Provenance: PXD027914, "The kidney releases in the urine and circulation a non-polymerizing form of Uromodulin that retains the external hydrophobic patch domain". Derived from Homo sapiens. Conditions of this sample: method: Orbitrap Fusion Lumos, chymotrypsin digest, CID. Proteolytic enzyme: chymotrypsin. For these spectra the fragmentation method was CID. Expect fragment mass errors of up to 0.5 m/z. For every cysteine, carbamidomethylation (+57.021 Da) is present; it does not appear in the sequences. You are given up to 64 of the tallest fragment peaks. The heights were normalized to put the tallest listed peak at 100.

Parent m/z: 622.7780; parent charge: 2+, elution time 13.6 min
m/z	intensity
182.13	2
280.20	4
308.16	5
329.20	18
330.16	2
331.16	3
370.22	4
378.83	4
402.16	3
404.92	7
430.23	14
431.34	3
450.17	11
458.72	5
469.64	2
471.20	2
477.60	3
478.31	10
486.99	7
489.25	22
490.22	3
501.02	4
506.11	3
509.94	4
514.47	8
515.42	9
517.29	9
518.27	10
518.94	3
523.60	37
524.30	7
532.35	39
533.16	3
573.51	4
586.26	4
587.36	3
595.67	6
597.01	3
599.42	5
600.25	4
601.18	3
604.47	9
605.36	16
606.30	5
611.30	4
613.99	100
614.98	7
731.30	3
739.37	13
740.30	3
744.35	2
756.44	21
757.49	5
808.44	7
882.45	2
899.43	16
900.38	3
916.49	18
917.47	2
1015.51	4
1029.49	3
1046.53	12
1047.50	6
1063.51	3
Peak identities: [(182.13, "y(1)+ +Y"), (329.20, "y(2)+ +F"), (489.25, "y(3)+ +C"), (731.30, "y(5)+ +NQ"), (1015.51, "y(7)+ +RQ"), (514.47, "b(4)+"), (756.44, "b(6)+ +NQ"), (916.49, "b(7)+ +C"), (1063.51, "b(8)+ +F"), (532.35, "b(8)++"), (471.20, "y(3)-H2O+"), (611.30, "b(5)-NH3+"), (739.37, "b(6)-NH3+"), (899.43, "b(7)-NH3+"), (1046.53, "b(8)-NH3+"), (613.99, "prec-H2O++"), (490.22, "y(3)+ 13C"), (740.30, "b(6)-NH3+ 13C"), (757.49, "b(6)+ 13C"), (900.38, "b(7)-NH3+ 13C"), (917.47, "b(7)+ 13C"), (1047.50, "b(8)-NH3+ 13C")]
ID: QTRQNQCFY
Confidence: 99%
Mods: only the fixed ones
Calculated monoisotopic mass: 1243.5404 Da
Precursor mass error: +0.8 ppm
Cleavages seen: 5 of 8
Neutral mass: 1243.541 Da
Order not shown by the fragments: Q1-T2, R3-Q4, N5-Q6